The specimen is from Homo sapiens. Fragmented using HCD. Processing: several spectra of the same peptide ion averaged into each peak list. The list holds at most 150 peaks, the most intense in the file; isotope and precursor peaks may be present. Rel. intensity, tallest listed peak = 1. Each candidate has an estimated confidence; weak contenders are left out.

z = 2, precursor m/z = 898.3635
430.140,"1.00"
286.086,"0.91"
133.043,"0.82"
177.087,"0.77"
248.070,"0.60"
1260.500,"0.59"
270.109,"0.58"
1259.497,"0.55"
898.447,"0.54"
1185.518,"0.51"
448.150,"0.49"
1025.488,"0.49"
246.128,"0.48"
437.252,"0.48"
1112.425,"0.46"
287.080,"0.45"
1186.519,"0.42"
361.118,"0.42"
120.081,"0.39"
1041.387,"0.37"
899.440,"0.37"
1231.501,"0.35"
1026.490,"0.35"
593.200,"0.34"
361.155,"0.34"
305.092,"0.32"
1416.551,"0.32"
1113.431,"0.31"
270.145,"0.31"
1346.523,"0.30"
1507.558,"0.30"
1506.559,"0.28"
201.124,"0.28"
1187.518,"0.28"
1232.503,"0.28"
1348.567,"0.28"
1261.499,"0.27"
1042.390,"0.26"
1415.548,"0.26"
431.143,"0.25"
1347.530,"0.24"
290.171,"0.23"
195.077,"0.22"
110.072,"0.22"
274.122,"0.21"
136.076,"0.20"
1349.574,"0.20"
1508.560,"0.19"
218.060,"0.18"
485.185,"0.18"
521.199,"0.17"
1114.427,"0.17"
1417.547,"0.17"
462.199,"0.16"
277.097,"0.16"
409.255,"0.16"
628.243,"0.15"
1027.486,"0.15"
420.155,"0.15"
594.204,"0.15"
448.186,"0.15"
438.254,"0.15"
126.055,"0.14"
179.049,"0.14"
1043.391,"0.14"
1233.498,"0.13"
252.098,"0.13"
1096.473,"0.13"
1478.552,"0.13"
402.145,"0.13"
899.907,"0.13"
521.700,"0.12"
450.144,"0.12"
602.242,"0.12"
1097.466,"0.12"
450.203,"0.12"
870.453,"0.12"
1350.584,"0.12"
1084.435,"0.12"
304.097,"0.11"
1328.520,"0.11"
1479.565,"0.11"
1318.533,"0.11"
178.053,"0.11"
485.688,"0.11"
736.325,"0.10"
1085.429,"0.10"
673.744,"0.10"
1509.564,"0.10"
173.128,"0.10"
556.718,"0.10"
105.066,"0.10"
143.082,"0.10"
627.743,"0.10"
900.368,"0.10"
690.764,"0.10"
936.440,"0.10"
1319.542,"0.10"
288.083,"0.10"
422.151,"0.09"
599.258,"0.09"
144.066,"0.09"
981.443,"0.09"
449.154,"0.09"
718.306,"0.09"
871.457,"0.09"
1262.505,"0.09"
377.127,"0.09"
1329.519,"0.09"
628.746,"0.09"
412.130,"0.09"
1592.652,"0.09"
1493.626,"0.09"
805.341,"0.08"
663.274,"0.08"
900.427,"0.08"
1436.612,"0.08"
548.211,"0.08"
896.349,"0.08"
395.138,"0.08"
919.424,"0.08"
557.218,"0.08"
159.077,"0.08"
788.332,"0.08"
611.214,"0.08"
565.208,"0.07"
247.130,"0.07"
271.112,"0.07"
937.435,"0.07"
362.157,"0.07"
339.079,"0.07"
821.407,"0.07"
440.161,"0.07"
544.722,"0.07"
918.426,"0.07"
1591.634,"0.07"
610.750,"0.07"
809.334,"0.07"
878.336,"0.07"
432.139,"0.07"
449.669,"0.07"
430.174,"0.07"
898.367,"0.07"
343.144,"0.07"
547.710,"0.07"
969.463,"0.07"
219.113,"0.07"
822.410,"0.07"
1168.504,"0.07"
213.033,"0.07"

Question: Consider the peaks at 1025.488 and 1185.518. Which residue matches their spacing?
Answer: Between the peaks lies a gap of 160.030, matching cysteine (C) with carbamidomethylation, for which the residue mass is 160.031.

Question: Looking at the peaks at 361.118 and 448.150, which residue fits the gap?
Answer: The gap is 87.032, which matches serine (S), residue mass 87.032.

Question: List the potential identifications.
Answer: [Acetyl]-TC[Carbamidomethyl]GSYC[Carbamidomethyl]GGRAFSC[Carbamidomethyl]ISA, probability 0.99

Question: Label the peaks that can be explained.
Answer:
* 120.081 = immonium F
* 133.043 = immonium C(cam)
* 136.076 = immonium Y
* 144.066 = b1
* 159.077 = y2-18
* 173.128 = internal IS-28
* 177.087 = y2
* 201.124 = internal IS
* 218.060 = internal C[Carbamidomethyl]G
* 219.113 = internal AF
* 246.128 = internal C[Carbamidomethyl]I-28
* 247.130 = internal C[Carbamidomethyl]I-28 13C
* 248.070 = internal SC[Carbamidomethyl]
* 274.122 = internal C[Carbamidomethyl]I
* 286.086 = b2-18
* 287.080 = internal C[Carbamidomethyl]GS-18
* 288.083 = internal C[Carbamidomethyl]GS-18 13C
* 290.171 = y3
* 304.097 = b2
* 305.092 = internal C[Carbamidomethyl]GS
* 343.144 = internal SC[Carbamidomethyl]I-18
* 361.118 = b3
* 361.155 = internal SC[Carbamidomethyl]I
* 362.157 = internal SC[Carbamidomethyl]I 13C
* 377.127 = internal FSC[Carbamidomethyl]-18
* 395.138 = internal FSC[Carbamidomethyl]
* 420.155 = a4
* 430.140 = b4-18
* 431.143 = b4-18 13C
* 432.139 = b4-18 13C2
* 448.150 = b4
* 448.186 = internal SC[Carbamidomethyl]IS
* 449.154 = b4 13C
* 450.203 = y4
* 521.199 = b9(2+)
* 521.700 = b9(2+) 13C
* 547.710 = b10-18(2+)
* 548.211 = b10-18(2+) 13C
* 556.718 = b10(2+)
* 557.218 = b10(2+) 13C
* 593.200 = b5-18
* 594.204 = b5-18 13C
* 611.214 = b5
* 718.306 = y13(2+)
* 898.367 = parent(2+)
* 1025.488 = y10
* 1026.490 = y10 13C
* 1027.486 = y10 13C2
* 1041.387 = b9
* 1042.390 = b9 13C
* 1043.391 = b9 13C2
* 1084.435 = a10
* 1085.429 = a10 13C
* 1112.425 = b10
* 1113.431 = b10 13C
* 1114.427 = b10 13C2
* 1185.518 = y11
* 1186.519 = y11 13C
* 1187.518 = y11 13C2
* 1231.501 = a11
* 1232.503 = a11 13C
* 1233.498 = a11 13C2
* 1259.497 = b11
* 1260.500 = b11 13C
* 1261.499 = b11 13C2
* 1262.505 = b11 13C3
* 1318.533 = a12
* 1319.542 = a12 13C
* 1328.520 = b12-18
* 1329.519 = b12-18 13C
* 1346.523 = b12
* 1347.530 = b12 13C
* 1348.567 = y12
* 1349.574 = y12 13C
* 1350.584 = y12 13C2
* 1478.552 = a13
* 1479.565 = a13 13C
* 1506.559 = b13
* 1507.558 = b13 13C
* 1508.560 = b13 13C2
* 1509.564 = b13 13C3

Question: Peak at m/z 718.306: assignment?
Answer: Peak at m/z 718.306, assigned y13(2+): the last 13 residues (SYCGGRAFSCISA), charge 2+.

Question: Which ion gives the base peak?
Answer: m/z 430.140: b4-18, the first 4 residues (TCGS), charge 1+ after loss of water.